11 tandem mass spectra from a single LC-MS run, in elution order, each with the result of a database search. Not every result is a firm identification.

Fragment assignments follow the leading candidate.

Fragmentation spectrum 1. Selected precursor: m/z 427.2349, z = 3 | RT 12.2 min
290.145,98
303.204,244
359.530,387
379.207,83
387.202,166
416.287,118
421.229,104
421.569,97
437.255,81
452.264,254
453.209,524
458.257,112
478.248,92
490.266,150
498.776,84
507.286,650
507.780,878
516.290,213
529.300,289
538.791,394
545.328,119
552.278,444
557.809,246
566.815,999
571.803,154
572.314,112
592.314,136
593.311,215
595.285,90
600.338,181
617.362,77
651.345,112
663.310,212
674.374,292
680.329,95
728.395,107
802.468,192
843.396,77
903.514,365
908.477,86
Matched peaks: 303.204 y_3, 416.287 y_4, 421.229 parent-H2O 3+, 452.264 y_8 2+, 507.286 y_9-H2O 2+, 507.780 y_9-NH3 2+, 516.290 y_9 2+, 538.791 b_9 2+, 545.328 y_5, 557.809 y_10-H2O 2+, 566.815 y_10 2+, 674.374 y_6, 802.468 y_7, 903.514 y_8
Sequences that fit: {"FTQTKEELVGK": 0.99}
Backbone bonds with an ion: 9 of 10; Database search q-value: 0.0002; Protein match: Class II aldolase/adducin domain protein (MXAN_6732, Q1CXM4); Residues: 5-15; Specificity: one end was not made by the enzyme

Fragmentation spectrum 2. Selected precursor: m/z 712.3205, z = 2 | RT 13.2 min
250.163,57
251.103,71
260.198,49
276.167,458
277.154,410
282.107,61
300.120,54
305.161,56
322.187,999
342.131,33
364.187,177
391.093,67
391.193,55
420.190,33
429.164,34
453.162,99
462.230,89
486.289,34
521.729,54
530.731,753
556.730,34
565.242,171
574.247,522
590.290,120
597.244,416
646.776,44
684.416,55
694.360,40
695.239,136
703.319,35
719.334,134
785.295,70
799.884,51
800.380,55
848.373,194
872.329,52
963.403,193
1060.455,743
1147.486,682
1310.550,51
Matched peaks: 251.103 int. YS, 276.167 y_2, 277.154 b_2, 282.107 int. SPD-H2O, 300.120 int. SPD, 342.131 int. PDE, 364.187 b_3, 391.193 y_3, 429.164 int. SPDE, 462.230 y_4, 521.729 y_9-H2O 2+, 530.731 y_9 2+, 565.242 y_10-H2O 2+, 574.247 y_10 2+, 590.290 y_5, 646.776 y_11-H2O 2+, 703.319 parent-H2O 2+, 719.334 y_6, 848.373 y_7, 963.403 y_8, 1060.455 y_9, 1147.486 y_10, 1310.550 y_11
Sequences that fit: {"LYSPDEEQADTR": 0.99}
Backbone bonds with an ion: 10 of 11; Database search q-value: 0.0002; Protein match: Response regulator/GGDEF domain protein (MXAN_5340, Q1D1I3); Residues: 78-89; Specificity: one end was not made by the enzyme

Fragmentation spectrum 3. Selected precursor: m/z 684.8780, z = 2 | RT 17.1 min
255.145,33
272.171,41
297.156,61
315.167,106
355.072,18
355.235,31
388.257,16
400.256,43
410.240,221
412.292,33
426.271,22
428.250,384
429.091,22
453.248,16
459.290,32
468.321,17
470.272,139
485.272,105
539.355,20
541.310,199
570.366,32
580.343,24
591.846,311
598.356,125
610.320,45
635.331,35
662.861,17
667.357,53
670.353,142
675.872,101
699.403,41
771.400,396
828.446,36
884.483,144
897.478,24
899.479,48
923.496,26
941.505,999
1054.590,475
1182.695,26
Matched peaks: 255.145 y_2-NH3, 272.171 y_2, 297.156 b_3-H2O, 315.167 b_3, 400.256 a_4, 410.240 b_4-H2O, 412.292 int. KLGL, 428.250 b_4, 453.248 y_4-NH3, 470.272 y_4, 485.272 b_5, 541.310 y_5, 580.343 b_6-H2O, 591.846 y_11 2+, 598.356 b_6, 670.353 y_6, 675.872 parent-H2O 2+, 699.403 b_7, 771.400 y_7, 828.446 b_8, 884.483 y_8, 899.479 b_9, 923.496 y_9-H2O, 941.505 y_9, 1054.590 y_10, 1182.695 y_11
Sequences that fit: {"GEKLGLTEAPTPR": 0.99}
Backbone bonds with an ion: 9 of 12; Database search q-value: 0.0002; Protein match: Propionyl-CoA carboxylase, alpha subunit (pccA, Q1DDA2); Residues: 320-332; Specificity: one end was not made by the enzyme

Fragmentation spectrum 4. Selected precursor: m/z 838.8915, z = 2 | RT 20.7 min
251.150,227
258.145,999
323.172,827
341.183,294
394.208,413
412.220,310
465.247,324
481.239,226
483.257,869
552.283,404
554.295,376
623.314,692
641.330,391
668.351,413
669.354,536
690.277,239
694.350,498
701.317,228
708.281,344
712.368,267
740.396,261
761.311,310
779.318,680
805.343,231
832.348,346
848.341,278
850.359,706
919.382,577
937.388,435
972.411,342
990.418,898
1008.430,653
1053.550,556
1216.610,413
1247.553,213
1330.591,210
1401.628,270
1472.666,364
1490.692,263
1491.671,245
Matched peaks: 258.145 y_3, 341.183 int. PAAT, 412.220 y_5-H2O, 483.257 y_6-H2O, 554.295 y_7-H2O, 669.354 y_8, 690.277 b_7-H2O, 708.281 b_7, 740.396 y_9, 761.311 b_8-H2O, 779.318 b_8, 832.348 b_9-H2O, 850.359 b_9, 919.382 b_10-H2O, 937.388 b_10, 990.418 b_11-H2O, 1008.430 b_11, 1247.553 b_14, 1330.591 b_15-H2O, 1401.628 b_16-H2O, 1472.666 y_17, 1490.692 b_17
Sequences that fit: {"GFSTDEAAASAPAATAAPA": 0.99}
Backbone bonds with an ion: 9 of 18; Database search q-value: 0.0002; Protein match: Uncharacterized protein (MXAN_2454, Q1D9J9); Residues: 111-129; Specificity: one end was not made by the enzyme

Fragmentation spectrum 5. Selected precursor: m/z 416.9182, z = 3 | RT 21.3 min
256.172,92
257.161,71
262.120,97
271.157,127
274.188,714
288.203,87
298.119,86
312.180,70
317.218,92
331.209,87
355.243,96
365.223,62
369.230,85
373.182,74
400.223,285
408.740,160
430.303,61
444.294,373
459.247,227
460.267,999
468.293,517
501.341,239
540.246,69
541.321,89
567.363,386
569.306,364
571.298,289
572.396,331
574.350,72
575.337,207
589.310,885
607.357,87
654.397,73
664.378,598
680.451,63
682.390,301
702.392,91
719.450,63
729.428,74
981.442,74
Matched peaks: 355.243 int. VVR, 369.230 y_3, 373.182 b_3, 468.293 y_4, 567.363 y_5, 569.306 b_5, 574.350 y_10 2+, 654.397 a_6, 664.378 b_6-H2O, 680.451 y_6, 682.390 b_6
Sequences that fit: {"TDRPVLVVRPP": 0.99}
Backbone bonds with an ion: 6 of 10; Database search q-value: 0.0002; Protein match: Universal stress family protein (MXAN_7164, Q1CWE6); Residues: 431-441; Specificity: one end was not made by the enzyme

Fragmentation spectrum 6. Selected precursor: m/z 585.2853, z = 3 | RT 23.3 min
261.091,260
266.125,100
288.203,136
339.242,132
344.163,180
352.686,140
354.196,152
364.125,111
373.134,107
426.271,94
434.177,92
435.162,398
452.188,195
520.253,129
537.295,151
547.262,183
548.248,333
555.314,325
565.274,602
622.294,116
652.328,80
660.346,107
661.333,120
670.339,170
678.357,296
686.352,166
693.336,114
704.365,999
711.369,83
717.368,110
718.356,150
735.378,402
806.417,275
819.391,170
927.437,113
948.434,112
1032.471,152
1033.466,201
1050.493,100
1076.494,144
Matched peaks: 261.091 y_2-H2O, 266.125 b_2, 339.242 int. PKL, 352.686 y_6 2+, 364.125 b_3-NH3, 373.134 int. GAED, 426.271 int. PKLS, 434.177 b_4-H2O, 435.162 b_4-NH3, 452.188 b_4, 547.262 b_5-H2O, 548.248 b_5-NH3, 555.314 int. PKLSE, 565.274 b_5, 660.346 b_6-H2O, 661.333 b_6-NH3, 678.357 b_6, 686.352 y_6-H2O, 704.365 y_6, 717.368 b_7-H2O, 718.356 b_7-NH3, 735.378 b_7, 806.417 b_8, 819.391 y_7, 948.434 y_8, 1032.471 b_10-H2O, 1033.466 b_10-NH3, 1050.493 b_10, 1076.494 y_10
Sequences that fit: {"QHDALLGAEDPKLSEM": 0.99}
Backbone bonds with an ion: 8 of 15; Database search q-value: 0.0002; Protein match: Propionyl-CoA carboxylase, alpha subunit (pccA, Q1DDA2); Residues: 445-460; Specificity: one end was not made by the enzyme

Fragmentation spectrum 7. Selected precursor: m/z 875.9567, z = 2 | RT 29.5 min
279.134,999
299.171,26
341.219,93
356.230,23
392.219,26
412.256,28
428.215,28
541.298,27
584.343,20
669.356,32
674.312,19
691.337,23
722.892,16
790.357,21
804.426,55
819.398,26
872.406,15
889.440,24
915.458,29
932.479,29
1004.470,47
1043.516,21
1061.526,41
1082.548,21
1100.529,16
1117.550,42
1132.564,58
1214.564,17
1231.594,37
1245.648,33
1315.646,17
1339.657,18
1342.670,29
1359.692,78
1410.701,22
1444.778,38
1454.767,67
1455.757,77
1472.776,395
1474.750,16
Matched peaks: 279.134 y_2, 299.171 int. NLA, 341.219 b_3, 356.230 int. LNK, 392.219 y_3, 412.256 b_4, 428.215 int. NLAE, 541.298 b_5, 669.356 b_6, 872.406 b_8-NH3, 889.440 b_8, 1004.470 b_9, 1082.548 y_9, 1100.529 b_10-NH3, 1117.550 b_10, 1214.564 b_11-NH3, 1231.594 b_11, 1339.657 y_11, 1342.670 b_12-NH3, 1359.692 b_12, 1410.701 y_12, 1444.778 a_13, 1454.767 b_13-H2O, 1455.757 b_13-NH3, 1472.776 b_13
Sequences that fit: {"INLAEQGYDLNKIPY": 0.99}
Backbone bonds with an ion: 10 of 14; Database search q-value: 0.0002; Protein match: Mutual gliding-motility protein MglA (mglA, Q1DB04); Residues: 122-136; Specificity: one end was not made by the enzyme

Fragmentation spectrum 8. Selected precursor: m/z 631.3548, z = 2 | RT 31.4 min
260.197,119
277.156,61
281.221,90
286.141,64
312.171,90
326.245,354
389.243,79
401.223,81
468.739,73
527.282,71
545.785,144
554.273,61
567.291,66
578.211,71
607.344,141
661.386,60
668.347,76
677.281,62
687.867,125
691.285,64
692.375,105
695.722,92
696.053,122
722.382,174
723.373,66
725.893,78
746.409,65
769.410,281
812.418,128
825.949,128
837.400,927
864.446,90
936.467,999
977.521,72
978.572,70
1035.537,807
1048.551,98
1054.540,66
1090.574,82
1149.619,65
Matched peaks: 260.197 y_2, 326.245 b_3, 389.243 y_3, 468.739 y_8 2+, 607.344 y_5, 837.400 y_7, 936.467 y_8, 1035.537 y_9
Sequences that fit: {"LLVVN(+0.98)DAFELK": 0.99}
Backbone bonds with an ion: 6 of 10; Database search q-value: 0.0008; Protein match: Inosine-5'-monophosphate dehydrogenase (guaB, Q1D5W4); Residues: 181-191

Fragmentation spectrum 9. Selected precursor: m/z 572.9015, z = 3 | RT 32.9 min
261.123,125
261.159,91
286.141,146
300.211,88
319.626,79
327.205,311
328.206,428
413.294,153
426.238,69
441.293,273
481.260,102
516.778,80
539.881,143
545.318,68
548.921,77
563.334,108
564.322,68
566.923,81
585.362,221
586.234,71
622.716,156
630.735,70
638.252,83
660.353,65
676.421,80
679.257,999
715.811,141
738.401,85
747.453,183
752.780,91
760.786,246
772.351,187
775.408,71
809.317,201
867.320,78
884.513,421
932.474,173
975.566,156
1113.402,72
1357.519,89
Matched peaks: 539.881 y_14 3+, 638.252 y_6, 867.320 y_8, 1113.402 y_10, 1357.519 y_12
Sequences that fit: {"VPYPFMDNDPNEGAI with a calcium ion in place of two protons (+37.947 Da) (unlocalised)": 0.40, "something else": 0.60}

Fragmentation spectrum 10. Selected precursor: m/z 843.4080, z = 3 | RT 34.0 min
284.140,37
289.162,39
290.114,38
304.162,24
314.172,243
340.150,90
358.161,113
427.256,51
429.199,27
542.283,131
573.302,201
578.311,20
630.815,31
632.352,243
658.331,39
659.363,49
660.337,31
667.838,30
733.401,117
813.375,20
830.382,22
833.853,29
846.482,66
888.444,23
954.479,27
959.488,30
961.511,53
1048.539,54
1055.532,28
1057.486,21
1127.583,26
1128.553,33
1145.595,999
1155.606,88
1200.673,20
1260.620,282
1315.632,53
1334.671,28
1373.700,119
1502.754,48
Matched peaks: 304.162 y_2, 578.311 y_11 2+, 658.331 y_12 2+, 660.337 y_6, 830.382 b_8, 888.444 y_8, 959.488 y_9, 1155.606 y_11, 1315.632 y_12
Sequences that fit: {"QKMDANAAPWVC(+57.02)PVAEVLAGDER at M+1": 0.90}
Backbone bonds with an ion: 7 of 22; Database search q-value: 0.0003; Protein match: FHA domain/tetratricopeptide repeat protein (MXAN_3108, Q1D7R2); Residues: 514-536

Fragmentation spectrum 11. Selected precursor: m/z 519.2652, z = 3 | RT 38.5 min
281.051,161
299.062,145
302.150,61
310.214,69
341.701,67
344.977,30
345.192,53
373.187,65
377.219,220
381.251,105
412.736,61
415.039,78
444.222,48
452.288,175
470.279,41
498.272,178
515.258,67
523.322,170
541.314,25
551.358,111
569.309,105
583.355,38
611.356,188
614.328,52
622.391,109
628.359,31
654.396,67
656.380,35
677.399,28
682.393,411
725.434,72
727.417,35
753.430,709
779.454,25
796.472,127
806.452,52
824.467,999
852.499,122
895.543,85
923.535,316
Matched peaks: 341.701 y_6 2+, 377.219 y_7 2+, 412.736 y_8 2+, 569.309 y_5, 682.393 y_6, 753.430 y_7, 806.452 y_8-H2O, 824.467 y_8
Sequences that fit: {"M(+15.99)NVEIEAALDKLGH": 0.70, "something else": 0.30}

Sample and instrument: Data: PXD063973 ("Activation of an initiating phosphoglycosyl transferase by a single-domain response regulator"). Sampled organism(s): Myxococcus xanthus DK 1622. Cells grown exponentially in 1% CTT broth; whole-cell SLS lysis, trypsin digest and DIA, or biotin labelling, streptavidin pull-down and on-bead digest with DDA; nanoLC C18, Orbitrap Exploris 480, HCD. Sample details: strain: DK1622 background; material: cells. enzyme=trypsin. The mass spectrometer used was Orbitrap Exploris 480, with HCD as the fragmentation method.